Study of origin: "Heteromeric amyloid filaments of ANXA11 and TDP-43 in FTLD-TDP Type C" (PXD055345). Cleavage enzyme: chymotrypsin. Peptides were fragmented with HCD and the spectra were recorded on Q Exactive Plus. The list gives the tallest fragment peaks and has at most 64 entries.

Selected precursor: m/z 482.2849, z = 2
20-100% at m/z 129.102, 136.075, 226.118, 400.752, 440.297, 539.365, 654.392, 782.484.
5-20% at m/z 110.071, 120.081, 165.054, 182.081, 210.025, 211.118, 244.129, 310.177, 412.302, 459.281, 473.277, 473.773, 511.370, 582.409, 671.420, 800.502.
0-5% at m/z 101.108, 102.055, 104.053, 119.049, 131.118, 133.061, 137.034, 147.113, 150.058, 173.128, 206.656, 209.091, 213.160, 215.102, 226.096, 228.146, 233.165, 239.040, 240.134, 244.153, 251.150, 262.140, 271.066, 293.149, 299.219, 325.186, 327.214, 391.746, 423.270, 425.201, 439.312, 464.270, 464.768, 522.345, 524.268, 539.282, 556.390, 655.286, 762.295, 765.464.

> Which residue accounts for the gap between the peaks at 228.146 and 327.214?
The residue mass of valine (V) is 99.068, which matches the gap of 99.068.

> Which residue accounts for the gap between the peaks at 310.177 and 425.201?
The gap amounts to 115.024; the matching residue is aspartate (D) at residue mass 115.027.

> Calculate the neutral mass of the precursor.
From (m/z − 1.00728) × 2 we get 962.555 Da.

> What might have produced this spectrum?
ARVIVDKY
P(correct): 99%

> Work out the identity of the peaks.
182.081 y1; 310.177 y2; 425.201 y3; 524.268 y4; 228.146 b2; 327.214 b3; 440.297 b4; 539.365 b5; 654.392 b6; 782.484 b7; 391.746 b7^2; 293.149 y2-17; 211.118 b2-17; 423.270 b4-17; 522.345 b5-17; 765.464 b7-17; 299.219 a3; 412.302 a4; 511.370 a5; 473.277 p-18^2; 473.773 p-17^2; 213.160 internal VI; 215.102 internal VD; 244.129 internal DK; 101.108 Imm-K; 136.075 Imm-Y

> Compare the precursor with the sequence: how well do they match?
Calculated m/z 482.2847 implies an error of +0.3 ppm.

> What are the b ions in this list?
b2, b3, b4, b5, b6 and b7.